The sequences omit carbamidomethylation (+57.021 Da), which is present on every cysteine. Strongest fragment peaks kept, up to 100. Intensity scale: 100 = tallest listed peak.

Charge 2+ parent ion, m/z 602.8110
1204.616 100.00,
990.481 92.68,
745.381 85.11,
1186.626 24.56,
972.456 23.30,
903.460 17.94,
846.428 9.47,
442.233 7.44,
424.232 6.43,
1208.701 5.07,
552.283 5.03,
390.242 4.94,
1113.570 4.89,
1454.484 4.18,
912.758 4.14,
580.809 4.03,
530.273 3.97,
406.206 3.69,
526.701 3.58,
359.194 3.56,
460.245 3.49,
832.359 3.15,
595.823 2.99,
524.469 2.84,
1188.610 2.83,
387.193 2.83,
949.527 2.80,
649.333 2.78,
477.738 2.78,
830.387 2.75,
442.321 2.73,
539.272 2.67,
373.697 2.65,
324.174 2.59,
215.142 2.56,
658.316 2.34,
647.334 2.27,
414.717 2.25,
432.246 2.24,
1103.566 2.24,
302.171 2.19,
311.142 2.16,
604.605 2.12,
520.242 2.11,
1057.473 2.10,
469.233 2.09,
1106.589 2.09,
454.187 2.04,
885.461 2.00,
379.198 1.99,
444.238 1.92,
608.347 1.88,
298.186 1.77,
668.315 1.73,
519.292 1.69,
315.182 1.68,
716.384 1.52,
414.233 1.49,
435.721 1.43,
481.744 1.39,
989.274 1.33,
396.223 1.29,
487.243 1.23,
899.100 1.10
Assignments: 215.142 (b2), 302.171 (b3), 359.194 (b4), 390.242 (y3), 414.717 (y7-H2O(2+)), 432.246 (a5), 442.233 (b5-H2O), 460.245 (b5), 519.292 (y4), 539.272 (b6-H2O), 552.283 (y10(2+)), 668.315 (b7-H2O), 745.381 (y6), 846.428 (y7), 903.460 (y8), 972.456 (y9-H2O), 990.481 (y9), 1103.566 (y10), 1204.616 (precursor)
Ranked matches:
  TLSGTPEESKR | 0.99
PTMs: none | Molecular formula: C49H85N15O20 | Theoretical neutral mass: 1203.6095 Da | Precursor mass error: -1.7 ppm | Cleavages seen: 7 of 10 | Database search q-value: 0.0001 | Protein's organism: Homo sapiens | Order not fixed by the main ion series: P6-E7, S9-R11

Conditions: The sample comes from Homo sapiens. Enzyme: trypsin. Spectra were acquired on maXis.